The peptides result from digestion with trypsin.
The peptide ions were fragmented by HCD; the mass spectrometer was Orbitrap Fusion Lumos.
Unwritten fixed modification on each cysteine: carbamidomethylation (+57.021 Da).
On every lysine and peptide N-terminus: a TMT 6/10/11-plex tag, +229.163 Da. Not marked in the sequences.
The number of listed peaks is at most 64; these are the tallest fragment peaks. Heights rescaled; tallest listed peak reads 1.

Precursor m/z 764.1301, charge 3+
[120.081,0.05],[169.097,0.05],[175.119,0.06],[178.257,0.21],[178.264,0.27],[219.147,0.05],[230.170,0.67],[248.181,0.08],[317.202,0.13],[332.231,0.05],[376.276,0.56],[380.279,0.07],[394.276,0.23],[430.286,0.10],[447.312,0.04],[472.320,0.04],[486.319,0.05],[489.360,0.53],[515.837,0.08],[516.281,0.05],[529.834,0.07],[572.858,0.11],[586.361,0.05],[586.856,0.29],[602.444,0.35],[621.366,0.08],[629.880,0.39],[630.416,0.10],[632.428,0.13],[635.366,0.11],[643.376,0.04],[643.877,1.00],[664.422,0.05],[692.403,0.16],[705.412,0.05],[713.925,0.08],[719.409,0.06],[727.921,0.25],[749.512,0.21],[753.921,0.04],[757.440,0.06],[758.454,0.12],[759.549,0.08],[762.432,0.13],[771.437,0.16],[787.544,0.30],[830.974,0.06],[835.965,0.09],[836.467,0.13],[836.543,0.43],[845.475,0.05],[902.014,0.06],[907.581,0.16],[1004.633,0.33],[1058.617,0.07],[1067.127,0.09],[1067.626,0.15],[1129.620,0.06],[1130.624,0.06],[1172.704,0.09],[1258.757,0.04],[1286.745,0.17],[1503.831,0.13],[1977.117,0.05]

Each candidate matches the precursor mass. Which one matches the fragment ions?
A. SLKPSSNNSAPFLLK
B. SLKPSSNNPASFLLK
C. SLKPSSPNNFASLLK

The answer is SLKPSSNNPASFLLK, option B.

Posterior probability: 99%
Peak assignments:
120.081 imm(F)
169.097 int. PA
230.170 tag ion
317.202 b_1
376.276 y_1
394.276 b_3++
430.286 b_2
486.319 b_5++
489.360 y_2
516.281 int. PASFL
529.834 b_6++
586.856 b_7++
602.444 y_3
635.366 b_8-NH3++
643.877 b_8++
692.403 b_9++
719.409 b_10-NH3++
727.921 b_10++
749.512 y_4
758.454 precursor-NH3+++
759.549 a_3
762.432 b_11-H2O++
771.437 b_11++
787.544 b_3
835.965 b_12-H2O++
836.467 b_12-H2O++ iso1
836.543 y_5
907.581 y_6
1004.633 y_7
1172.704 b_7
1258.757 a_8
1286.745 b_8
1503.831 y_12